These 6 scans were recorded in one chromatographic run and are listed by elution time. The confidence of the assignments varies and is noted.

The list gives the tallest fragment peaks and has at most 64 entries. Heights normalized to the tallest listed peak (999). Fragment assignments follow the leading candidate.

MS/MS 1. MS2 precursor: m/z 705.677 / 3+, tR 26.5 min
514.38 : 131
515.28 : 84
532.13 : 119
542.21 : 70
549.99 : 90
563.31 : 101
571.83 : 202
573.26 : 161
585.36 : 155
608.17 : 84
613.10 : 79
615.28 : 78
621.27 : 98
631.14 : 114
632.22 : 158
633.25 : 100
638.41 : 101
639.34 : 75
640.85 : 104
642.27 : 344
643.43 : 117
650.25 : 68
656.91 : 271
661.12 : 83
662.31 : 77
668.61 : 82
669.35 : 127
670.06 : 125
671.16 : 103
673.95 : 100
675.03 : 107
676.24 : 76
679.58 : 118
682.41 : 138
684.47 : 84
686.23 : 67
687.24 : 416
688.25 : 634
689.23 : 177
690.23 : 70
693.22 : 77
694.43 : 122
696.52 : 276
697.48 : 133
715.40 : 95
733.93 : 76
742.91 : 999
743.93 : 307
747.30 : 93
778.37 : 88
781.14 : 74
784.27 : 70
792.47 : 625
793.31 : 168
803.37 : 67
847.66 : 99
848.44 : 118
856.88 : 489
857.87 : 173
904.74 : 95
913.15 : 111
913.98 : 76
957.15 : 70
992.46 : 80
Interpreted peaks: 621.27: y11++, 742.91: y14++ +GN(deam)A, 792.47: y15++ +V, 856.88: y16++ +E, 957.15: y18++ +SL, 532.13: b5+, 688.25: b7+ +VG, 571.83: y10++ or y16+++, 656.91: y12++ or b13++, 689.23: b7+ isotope
Potential peptides:
1. SDSLEVGN(deam)AVNPKPSDNDKK | 90%
Neutral mass: 2114.009 Da
Order not shown by the fragments: S1-D2, S3-L4, N8-A9, V10-K20

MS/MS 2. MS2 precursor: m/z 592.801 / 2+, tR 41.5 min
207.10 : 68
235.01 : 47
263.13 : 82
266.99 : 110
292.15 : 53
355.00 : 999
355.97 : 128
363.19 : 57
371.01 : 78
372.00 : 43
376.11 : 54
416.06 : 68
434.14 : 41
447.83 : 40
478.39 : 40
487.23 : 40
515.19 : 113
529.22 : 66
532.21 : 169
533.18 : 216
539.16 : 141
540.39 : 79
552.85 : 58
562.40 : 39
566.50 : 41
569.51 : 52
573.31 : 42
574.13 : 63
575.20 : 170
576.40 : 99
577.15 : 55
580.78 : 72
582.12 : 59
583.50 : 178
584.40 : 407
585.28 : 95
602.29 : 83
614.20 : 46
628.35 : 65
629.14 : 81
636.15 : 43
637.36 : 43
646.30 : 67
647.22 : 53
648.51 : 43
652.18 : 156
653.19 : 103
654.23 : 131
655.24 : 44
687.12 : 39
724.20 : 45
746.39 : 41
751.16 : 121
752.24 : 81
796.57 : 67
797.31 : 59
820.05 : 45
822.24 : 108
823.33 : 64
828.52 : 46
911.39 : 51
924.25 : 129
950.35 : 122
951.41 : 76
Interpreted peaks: 539.16: y4+, 652.18: y5+ +I, 751.16: y6+ +V, 822.24: y7+ +A, 950.35: y9+ +GA, 235.01: b2+ +SF, 434.14: b5+ +GAA, 533.18: b6+ +V, 646.30: b7+ +I, 924.25: b9+ +YN(deam), 416.06: b5-H2O+, 515.19: b6-H2O+, 583.50: precursor-H2O++, 823.33: y7+ isotope, 951.41: y9+ isotope
Potential peptides:
1. SFGAAVIYN(deam)NK | 70%
2. SFGAAVIYNN(deam)K | 30%
The fragments leave the site open.
Neutral mass: 1183.587 Da

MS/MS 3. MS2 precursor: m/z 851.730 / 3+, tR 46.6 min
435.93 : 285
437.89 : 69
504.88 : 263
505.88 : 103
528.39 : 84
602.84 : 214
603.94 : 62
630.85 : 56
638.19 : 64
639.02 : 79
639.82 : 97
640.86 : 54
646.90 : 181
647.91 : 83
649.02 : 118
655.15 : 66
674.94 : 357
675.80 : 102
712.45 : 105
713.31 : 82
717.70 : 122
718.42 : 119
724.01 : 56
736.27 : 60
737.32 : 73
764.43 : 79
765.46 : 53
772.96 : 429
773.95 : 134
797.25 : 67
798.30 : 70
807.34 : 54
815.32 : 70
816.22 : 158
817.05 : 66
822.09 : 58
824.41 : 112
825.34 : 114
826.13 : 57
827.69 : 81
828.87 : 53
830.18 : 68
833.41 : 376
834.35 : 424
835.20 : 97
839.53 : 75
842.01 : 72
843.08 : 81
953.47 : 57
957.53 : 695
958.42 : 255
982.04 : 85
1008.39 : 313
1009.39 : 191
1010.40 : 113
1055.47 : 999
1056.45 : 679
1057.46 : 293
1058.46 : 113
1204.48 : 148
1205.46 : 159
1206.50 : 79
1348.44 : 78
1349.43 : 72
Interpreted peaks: 435.93: y3+ +C(cam)TR, 824.41: y7+, 1008.39: y9+ +PS, 504.88: y9++, 1204.48: y11+ +PV, 602.84: y11++, 638.19: y12++ +A, 1348.44: b11+, 674.94: b11++, 772.96: b13++ +PV, 807.34: y7-NH3+, 1009.39: y9+ isotope, 1349.43: b11+ isotope
Potential peptides:
1. YREEQLEEAEAPVPSGMVTC(cam)TR at M+1 | 60%
2. anything else | 40%
Neutral mass: 2552.168 Da (M+1 peak)

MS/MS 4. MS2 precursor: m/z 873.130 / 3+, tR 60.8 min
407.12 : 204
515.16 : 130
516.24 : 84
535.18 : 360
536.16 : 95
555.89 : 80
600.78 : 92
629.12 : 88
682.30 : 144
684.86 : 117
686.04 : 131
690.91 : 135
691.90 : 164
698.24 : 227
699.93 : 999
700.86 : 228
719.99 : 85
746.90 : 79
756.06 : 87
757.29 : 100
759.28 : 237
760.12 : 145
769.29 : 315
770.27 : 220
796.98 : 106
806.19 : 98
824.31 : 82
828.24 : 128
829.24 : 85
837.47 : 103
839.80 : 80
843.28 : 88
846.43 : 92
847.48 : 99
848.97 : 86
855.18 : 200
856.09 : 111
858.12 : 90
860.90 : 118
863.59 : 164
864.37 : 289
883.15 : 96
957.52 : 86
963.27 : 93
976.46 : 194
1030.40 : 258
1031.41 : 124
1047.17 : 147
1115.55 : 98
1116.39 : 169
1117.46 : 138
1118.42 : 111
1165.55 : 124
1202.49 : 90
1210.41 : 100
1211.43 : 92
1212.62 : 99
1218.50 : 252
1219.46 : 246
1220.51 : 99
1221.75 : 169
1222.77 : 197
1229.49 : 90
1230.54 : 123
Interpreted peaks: 757.29: y7+, 1115.55: y10+ +NDE, 1202.49: y11+ +S, 699.93: y13++ +PV, 1221.75: b24++
Potential peptides:
1. LALVGNLVHDSVPVSNDEANNAVIR at M+1 | 50%
2. anything else | 50%
Neutral mass: 2616.368 Da (M+1 peak)

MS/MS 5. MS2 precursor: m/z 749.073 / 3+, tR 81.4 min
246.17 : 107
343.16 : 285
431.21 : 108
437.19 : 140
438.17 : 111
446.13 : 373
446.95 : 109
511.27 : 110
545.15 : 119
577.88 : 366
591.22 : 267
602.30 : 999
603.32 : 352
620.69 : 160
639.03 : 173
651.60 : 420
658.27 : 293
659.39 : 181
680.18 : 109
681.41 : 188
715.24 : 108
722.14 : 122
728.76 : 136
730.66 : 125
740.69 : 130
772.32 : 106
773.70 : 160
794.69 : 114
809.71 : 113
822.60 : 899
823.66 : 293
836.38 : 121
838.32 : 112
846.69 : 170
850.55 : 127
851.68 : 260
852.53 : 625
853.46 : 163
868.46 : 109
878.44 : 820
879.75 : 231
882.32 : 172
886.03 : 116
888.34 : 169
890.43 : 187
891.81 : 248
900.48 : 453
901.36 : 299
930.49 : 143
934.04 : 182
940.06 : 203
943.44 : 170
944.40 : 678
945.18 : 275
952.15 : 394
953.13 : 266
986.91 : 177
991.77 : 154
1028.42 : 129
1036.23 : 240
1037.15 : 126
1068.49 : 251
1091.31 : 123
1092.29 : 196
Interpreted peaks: 246.17: y2+ +AR, 446.13: y4+ +SL, 545.15: y5+ +V, 602.30: y6+ +G, 772.32: y8+ +GL, 577.88: y12++, 651.60: y13++ +F, 794.69: y16++ +SAQ, 952.15: y19++ +PAF, 343.16: b4+, 511.27: b6+ +PA, 658.27: b7+ +F, 944.40: b10+ +SAQ, 822.60: b17++, 900.48: b19++ +GV, 1036.23: b22++ +SLA, 715.24: y14++ or y7+, 446.95: y4+ isotope, 603.32: y6+ isotope
Potential peptides:
1. AAVTPAFSAQFPGLN(deam)GLGVSLAR | 90%
Neutral mass: 2244.197 Da
Order not shown by the fragments: A1-T4, P5-A6, S8-Q10, P12-N15, G16-L17, S20-L21

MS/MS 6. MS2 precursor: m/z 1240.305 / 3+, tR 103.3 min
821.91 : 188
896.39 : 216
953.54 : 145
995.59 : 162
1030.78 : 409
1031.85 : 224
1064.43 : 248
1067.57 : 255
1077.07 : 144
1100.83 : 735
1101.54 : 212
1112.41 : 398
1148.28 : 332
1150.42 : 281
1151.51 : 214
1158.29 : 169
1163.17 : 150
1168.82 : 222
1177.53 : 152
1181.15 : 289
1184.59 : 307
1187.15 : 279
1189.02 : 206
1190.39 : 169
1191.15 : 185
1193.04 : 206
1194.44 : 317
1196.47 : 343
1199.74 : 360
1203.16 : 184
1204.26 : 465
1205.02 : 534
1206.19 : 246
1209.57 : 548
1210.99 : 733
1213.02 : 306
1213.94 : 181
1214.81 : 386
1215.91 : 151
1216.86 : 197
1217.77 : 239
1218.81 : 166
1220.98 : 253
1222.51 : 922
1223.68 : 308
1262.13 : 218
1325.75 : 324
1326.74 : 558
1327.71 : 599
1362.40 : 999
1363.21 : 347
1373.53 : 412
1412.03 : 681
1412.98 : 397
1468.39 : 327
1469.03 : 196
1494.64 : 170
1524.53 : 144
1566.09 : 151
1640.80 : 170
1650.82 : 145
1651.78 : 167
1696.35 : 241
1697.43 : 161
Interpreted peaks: 1077.07: y23++, 1112.41: y24++ +A, 1148.28: y25++ +A, 1205.02: y26++ +L, 1262.13: y27++ +D, 1326.74: y28++ +E, 1362.40: y29++ +A, 1412.03: y30++ +V, 1468.39: y31++ +L, 1696.35: y35++, 896.39: b9+, 995.59: b10+ +V, 1494.64: b15+, 1373.53: b29++
Potential peptides:
1. GGVLLDDLLVAEDLAAAETTTAALHAAAAAAASDTQPGR at M+1 | 90%
Neutral mass: 3717.893 Da (M+1 peak)
Order not shown by the fragments: G1-L4, L5-L8, A17-A29, A30-R39

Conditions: For digestion, trypsin was used. Dissociation method: CID. Fragment m/z values are accurate only to about 0.5.